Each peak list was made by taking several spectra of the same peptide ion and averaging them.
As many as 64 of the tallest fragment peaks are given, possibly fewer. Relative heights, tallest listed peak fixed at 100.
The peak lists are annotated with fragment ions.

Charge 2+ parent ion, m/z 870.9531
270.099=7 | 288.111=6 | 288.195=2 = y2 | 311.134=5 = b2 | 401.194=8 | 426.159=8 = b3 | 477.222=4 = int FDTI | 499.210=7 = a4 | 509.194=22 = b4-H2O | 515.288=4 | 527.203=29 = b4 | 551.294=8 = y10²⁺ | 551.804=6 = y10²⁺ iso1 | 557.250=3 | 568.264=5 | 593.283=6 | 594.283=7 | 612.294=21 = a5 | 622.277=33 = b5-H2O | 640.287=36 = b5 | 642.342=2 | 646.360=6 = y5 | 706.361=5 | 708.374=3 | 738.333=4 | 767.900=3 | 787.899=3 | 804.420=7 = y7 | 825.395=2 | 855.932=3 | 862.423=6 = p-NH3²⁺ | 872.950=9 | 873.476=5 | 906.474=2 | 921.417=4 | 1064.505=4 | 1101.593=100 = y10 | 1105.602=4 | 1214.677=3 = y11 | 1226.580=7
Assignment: YFDTIPVTSAVC(cam)VLR (confidence 0.99)
Modified residues: carbamidomethylation on C12; Elemental formula: C79H125N19O23S; Matched intensity: 74%; Backbone bonds with an ion: 7 of 14; Order not fixed by the main ion series: Y1-F2, P6-T8, S9-A10, V11-V13, L14-R15

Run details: Sample origin: Zea mays. The experiment used CID for fragmentation.